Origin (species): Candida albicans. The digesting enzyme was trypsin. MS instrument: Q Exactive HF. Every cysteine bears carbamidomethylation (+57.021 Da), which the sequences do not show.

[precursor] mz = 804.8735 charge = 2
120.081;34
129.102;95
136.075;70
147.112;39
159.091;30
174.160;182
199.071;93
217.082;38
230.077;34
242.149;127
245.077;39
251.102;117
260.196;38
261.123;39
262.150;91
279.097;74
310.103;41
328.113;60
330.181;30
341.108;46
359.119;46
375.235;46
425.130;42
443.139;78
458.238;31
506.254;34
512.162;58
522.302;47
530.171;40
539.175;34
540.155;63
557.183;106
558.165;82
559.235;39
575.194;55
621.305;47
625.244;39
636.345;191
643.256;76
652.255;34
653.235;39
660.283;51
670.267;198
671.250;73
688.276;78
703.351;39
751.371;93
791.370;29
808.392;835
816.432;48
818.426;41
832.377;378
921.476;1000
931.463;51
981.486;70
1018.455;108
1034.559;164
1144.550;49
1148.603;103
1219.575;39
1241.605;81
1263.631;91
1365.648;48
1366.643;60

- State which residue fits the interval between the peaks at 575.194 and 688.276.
  That is a gap of 113.082, so it matches leucine or isoleucine (L/I) (residue mass 113.084).

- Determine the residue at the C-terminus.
  That is serine (S).

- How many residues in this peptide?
  It has 14 residues.

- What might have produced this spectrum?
  1) ESEDNILGDNFLRS (very likely)

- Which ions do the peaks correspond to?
  921.476 = y8, 808.392 = y7, 670.267 = b6-H2O, 636.345 = y5, 1034.559 = y9, 557.183 = b5-H2O, 1148.603 = y10, 751.371 = y6, 199.071 = b2-H2O, 262.150 = y2, 1263.631 = y11, 558.165 = b5-NH3, 688.276 = b6, 443.139 = b4-H2O, 671.250 = b6-NH3, 328.113 = b3-H2O, 575.194 = b5, 660.283 = a6, 522.302 = y4, 359.119 = int EDN, 341.108 = int EDN-H2O, 375.235 = y3, 245.077 = int ED, 217.082 = b2, 230.077 = int DN, 120.081 = immonium F, 791.370 = y7-NH3

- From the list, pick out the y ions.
  y2, y3, y4, y5, y6, y7, y8, y9, y10 and y11.